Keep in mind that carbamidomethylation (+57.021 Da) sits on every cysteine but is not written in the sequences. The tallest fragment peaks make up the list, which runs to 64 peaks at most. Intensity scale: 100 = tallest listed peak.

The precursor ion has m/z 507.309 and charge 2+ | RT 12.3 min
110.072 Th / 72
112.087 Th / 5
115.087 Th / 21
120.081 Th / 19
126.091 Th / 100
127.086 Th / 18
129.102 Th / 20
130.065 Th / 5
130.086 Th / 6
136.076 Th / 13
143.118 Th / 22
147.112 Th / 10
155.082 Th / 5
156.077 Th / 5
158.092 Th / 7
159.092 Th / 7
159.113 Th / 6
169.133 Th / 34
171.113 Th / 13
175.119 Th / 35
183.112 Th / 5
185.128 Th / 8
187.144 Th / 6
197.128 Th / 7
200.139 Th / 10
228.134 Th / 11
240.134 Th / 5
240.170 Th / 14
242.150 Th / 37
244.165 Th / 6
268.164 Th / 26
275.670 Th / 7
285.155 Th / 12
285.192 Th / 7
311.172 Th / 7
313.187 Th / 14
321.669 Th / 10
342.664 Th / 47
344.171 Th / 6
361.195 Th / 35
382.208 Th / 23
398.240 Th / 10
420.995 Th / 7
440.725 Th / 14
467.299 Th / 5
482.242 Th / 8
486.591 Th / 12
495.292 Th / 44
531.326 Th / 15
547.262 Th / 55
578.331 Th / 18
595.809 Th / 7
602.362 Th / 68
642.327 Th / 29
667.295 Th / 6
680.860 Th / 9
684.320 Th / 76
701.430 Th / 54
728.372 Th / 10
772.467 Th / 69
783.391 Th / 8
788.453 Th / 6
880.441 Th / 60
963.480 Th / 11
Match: AGIAVAK(+42.01)SVR
Match probability: 0.99
Modifications: acetylation on K7 | Formula: C44H80N14O13 | Explained intensity: 33% | Backbone bonds with an ion: 5 of 9 | Protein: D-3-phosphoglycerate dehydrogenase (serA, Q9Z564) | Position in protein: 292-301
Fragment matches:
126.091  Imm-K(ac)-NH3
772.467  y7+
602.362  y5+
701.430  y6+
242.150  b3+
175.119  y1+
143.118  Imm-K(ac)
531.326  y4+
313.187  b4+
158.092  y1-NH3+
285.192  a4+
112.087  Imm-R-NH3

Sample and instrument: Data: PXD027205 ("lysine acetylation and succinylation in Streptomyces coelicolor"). Species: Streptomyces coelicolor. The study maps lysine acetylation and succinylation in Streptomyces coelicolor and tests how deleting the sirtuin-type deacylases CobB1 and CobB2 changes them. Wild type was profiled for the acetylome, and wild type, ∆SccobB1 and ∆SccobB2 were quantified in three biological replicates after antibody enrichment of acetylated or succinylated peptides. The sample: strain: M145; material: mycelium cells; medium: TSB with 50 mM glucose; time: log phase, 2 days. Proteolysis was carried out with trypsin. Instrument: Q Exactive HF-X, HCD.